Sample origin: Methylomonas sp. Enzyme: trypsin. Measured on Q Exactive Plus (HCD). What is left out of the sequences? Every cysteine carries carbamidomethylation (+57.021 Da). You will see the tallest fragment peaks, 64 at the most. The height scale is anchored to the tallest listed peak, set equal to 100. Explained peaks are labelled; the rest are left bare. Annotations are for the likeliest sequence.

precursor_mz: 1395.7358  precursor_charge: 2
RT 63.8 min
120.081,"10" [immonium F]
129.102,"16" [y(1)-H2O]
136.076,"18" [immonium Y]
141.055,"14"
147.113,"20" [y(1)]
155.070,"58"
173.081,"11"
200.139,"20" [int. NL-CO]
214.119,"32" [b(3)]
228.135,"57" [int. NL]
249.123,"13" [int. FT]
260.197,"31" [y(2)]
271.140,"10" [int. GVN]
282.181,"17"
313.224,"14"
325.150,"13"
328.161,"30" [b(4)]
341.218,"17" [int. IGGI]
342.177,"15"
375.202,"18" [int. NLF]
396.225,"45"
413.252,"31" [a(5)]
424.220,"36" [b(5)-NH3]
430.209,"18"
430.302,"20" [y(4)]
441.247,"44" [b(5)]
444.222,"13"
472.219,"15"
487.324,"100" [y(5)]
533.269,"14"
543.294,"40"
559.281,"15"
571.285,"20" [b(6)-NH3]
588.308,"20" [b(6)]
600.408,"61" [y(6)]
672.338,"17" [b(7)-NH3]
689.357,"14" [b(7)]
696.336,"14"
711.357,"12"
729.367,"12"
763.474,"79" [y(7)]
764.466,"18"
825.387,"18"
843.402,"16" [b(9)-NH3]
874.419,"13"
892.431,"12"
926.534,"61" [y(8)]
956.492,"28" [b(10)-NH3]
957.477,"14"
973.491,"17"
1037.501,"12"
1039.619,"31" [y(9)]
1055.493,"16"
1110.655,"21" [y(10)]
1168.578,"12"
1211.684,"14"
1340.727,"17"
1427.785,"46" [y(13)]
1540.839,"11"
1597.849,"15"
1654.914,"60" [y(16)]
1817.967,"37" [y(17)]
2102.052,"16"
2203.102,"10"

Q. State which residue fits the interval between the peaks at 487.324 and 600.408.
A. It works out to 113.084, which fits leucine or isoleucine (L/I) (residue mass 113.084).

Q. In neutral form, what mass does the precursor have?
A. A neutral mass of 2789.457 Da follows from (m/z − 1.00728) × 2.

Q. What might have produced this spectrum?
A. {"GGVNLFTGNLYGGLSETALYYIGGIIK": "99%"}